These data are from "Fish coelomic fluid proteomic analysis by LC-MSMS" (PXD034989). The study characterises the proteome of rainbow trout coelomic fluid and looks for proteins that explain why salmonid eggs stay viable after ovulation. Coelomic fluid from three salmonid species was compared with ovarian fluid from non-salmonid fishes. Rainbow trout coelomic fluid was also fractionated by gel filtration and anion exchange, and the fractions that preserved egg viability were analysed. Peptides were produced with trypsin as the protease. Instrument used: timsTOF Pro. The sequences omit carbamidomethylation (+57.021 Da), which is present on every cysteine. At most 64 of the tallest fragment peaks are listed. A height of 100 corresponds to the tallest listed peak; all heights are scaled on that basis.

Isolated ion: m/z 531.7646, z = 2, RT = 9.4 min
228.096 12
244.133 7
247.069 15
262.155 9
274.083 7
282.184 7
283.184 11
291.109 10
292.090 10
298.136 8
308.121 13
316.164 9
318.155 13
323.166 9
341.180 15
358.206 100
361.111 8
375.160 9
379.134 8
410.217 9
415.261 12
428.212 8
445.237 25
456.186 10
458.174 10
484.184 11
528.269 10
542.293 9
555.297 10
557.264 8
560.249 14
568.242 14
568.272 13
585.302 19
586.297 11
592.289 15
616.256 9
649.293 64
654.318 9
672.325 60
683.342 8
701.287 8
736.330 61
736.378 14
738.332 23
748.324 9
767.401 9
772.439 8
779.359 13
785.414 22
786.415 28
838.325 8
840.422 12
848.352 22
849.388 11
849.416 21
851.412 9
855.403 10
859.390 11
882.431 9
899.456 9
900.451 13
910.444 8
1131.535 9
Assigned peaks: 358.206 y3 +PNK; 445.237 y4 +S; 649.293 y6 +GM(ox); 736.330 y7 +S; 849.416 y8 +L; 341.180 y3-NH3; 428.212 y4-NH3; 672.325 y7-CH4SO; 785.414 y8-CH4SO; 899.456 y9-CH4SO
Candidates: {"VNLSGM(ox)SPNK": "99%"}
PTMs: oxidation on M6; Calculated monoisotopic mass: 1061.5175 Da; Explained intensity: 39%; Bond coverage: 5 of 9; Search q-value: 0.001; Measured neutral mass: 1061.515 Da; Stretches of unproven order: V1-N2, G5-M6, P8-K10